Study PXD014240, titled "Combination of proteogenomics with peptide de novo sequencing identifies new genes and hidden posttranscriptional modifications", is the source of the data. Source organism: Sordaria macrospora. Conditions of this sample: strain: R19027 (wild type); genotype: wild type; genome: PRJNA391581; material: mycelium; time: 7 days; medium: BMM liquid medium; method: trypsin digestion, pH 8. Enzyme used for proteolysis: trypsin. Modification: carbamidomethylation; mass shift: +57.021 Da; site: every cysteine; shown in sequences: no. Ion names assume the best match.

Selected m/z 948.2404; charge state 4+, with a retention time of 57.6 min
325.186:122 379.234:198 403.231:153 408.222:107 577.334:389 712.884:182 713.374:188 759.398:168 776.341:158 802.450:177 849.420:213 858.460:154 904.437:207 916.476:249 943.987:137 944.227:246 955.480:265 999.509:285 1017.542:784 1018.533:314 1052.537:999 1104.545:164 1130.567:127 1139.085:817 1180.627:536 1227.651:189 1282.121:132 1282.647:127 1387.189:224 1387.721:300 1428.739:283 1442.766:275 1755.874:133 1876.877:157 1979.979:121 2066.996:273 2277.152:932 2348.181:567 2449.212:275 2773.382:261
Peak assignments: 403.231 y3; 776.341 y6; 904.437 y7; 1104.545 y9; 1428.739 y13; 1755.874 y16; 1979.979 y18; 2066.996 y19; 2277.152 y21; 1139.085 y21++; 2348.181 y22; 2449.212 y23; 1282.121 y24++; 1387.189 y26++; 379.234 b4; 577.334 b6; 802.450 b8; 916.476 b9; 1017.542 b10; 1227.651 b12; 1442.766 b14; 2773.382 b28; 1130.567 y21-NH3++; 999.509 b10-H2O; 943.987 prec-NH3++++; 325.186 int PLN
Possible sequences:
1. PPIAPTPQNTPLNTAPISSHAQQPGVASIKEEDLDR	confident
Mods: none
Molecular formula: C164H265N47O56
Calculated monoisotopic mass: 3788.9333 Da
Explained intensity: 66%
Cleavages seen: 18 of 35
Protein: Nucleosome assembly protein (SMACR_04506, A0A8S9A309)
Protein positions: 115-150
Species: Sordaria macrospora
Observed mass: 3788.932 Da
Specificity: one end was not made by the enzyme